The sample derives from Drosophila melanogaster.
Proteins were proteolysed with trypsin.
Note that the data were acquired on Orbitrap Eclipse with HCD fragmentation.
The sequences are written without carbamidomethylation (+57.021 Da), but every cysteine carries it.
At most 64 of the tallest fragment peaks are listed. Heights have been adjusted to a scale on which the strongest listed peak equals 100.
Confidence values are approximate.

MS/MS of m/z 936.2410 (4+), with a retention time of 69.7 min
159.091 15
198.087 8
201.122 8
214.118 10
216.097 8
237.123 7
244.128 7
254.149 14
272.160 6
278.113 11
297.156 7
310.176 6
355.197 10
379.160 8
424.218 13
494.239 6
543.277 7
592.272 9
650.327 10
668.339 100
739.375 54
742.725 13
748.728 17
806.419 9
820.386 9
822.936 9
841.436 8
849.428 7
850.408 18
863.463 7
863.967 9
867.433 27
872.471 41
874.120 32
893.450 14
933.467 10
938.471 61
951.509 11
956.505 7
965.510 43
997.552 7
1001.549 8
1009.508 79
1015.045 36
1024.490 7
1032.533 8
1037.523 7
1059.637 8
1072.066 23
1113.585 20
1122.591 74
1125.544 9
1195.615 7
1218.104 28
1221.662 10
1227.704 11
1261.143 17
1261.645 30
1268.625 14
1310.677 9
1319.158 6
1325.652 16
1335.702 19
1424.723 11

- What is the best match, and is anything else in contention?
  DLDKANYIVGGLRAGTVWVNTYNVLAAQAPFGGYK (secure, 99%)

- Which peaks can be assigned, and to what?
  {"y6": 668.34, "y10": 1009.51, "y11": 1122.59, "y9": 938.47, "y7": 739.38, "b18^2": 965.51, "b17^2": 872.47, "b19^2": 1015.05, "b24^3": 874.12, "b23^2 iso1": 1261.65, "y8": 867.43, "b20^2": 1072.07, "b21-H2O^2": 1113.59, "y13": 1335.70, "y8-NH3": 850.41, "b23^2": 1261.14, "b21^3": 748.73, "imm. W": 159.09, "y4": 424.22, "int. NY": 278.11, "y12": 1221.66, "b8": 933.47, "int. VN": 214.12, "b17-H2O^2 iso1": 863.97, "b16^2": 822.94, "b7": 820.39, "b24^2": 1310.68, "int. NT": 216.10, "int. NTY": 379.16, "int. NT-H2O": 198.09, "a2": 201.12, "b9": 1032.53, "b5": 543.28, "b17-H2O^2": 863.46, "int. QAP": 297.16, "b22-NH3^2": 1195.62, "b18-H2O^2": 956.51, "int. DK": 244.13, "y2": 310.18}